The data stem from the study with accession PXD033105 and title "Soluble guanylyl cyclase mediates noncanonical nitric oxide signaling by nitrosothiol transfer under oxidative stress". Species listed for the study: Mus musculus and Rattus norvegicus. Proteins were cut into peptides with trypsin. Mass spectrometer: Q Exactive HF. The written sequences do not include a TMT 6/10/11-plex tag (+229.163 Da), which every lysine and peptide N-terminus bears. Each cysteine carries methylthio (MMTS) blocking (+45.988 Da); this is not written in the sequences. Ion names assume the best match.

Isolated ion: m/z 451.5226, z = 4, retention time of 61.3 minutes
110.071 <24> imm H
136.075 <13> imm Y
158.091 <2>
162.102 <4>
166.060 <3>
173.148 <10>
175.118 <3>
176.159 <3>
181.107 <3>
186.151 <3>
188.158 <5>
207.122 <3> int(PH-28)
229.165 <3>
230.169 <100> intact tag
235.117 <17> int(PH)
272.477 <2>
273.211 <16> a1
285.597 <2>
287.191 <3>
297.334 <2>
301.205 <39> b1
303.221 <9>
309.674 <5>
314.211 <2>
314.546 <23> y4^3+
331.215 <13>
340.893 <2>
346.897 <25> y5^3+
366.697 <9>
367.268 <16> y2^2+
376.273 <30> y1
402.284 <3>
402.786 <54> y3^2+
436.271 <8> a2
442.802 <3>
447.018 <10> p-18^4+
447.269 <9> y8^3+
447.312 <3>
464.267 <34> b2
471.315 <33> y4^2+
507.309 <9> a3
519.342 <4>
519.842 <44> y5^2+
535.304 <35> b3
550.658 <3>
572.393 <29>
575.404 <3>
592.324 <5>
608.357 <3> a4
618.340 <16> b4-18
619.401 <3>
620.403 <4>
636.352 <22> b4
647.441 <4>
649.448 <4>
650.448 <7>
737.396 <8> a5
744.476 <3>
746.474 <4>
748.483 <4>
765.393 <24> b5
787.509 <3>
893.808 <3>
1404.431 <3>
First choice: AYATEPHAKK - very high
Modified residues: only the fixed ones
Calculated mass: 1802.0659 Da
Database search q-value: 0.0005